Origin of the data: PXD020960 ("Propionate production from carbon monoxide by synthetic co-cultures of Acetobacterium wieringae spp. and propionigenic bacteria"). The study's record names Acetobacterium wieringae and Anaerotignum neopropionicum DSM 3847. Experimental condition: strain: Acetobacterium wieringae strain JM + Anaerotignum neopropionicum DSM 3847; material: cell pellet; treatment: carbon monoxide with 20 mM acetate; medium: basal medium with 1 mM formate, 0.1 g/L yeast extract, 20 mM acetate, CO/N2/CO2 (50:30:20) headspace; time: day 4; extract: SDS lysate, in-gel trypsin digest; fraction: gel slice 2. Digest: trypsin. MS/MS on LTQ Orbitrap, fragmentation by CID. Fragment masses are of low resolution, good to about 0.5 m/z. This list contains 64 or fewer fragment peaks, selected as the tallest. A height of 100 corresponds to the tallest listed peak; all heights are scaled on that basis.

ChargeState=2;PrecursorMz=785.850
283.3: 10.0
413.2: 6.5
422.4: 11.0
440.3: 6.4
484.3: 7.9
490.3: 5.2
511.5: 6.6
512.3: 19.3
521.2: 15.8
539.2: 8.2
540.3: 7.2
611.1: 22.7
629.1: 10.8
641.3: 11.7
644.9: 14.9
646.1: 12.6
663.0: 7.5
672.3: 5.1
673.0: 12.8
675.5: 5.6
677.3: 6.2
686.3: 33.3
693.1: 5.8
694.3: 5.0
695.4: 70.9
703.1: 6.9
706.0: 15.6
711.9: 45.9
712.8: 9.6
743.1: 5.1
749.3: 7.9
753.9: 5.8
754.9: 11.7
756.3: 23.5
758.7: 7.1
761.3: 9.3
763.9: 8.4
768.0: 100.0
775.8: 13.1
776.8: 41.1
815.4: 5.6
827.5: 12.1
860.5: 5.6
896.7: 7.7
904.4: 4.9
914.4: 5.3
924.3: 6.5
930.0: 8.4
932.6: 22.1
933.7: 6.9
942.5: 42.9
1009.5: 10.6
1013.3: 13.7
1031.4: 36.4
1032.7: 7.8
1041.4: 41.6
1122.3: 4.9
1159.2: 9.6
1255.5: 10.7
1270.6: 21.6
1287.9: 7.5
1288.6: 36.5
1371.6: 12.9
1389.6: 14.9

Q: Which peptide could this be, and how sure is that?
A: {"EWDVVDADTKETY": "almost certain, 99%"}

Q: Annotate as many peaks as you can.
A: 283.3: y2, 413.2: b3-H2O, 512.3: b4-H2O or y9-H2O²⁺, 521.2: y9²⁺, 540.3: y4, 641.3: y5, 644.9: b11²⁺, 695.4: b12²⁺, 756.3: y6, 776.8: p-H2O²⁺, 815.4: b7, 827.5: y7, 924.3: y8-H2O, 942.5: y8, 1013.3: b9-H2O, 1031.4: b9, 1041.4: y9, 1255.5: y11, 1270.6: b11-H2O, 1288.6: b11, 1371.6: b12-H2O, 1389.6: b12

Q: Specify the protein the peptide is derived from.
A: Carbon monoxide dehydrogenase (cooS1_2, A0A1F2PF57, Acetobacterium wieringae), residues 127 to 139; it is shared, with other genes numbering 1.

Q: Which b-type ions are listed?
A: b7, b9, b11 and b12.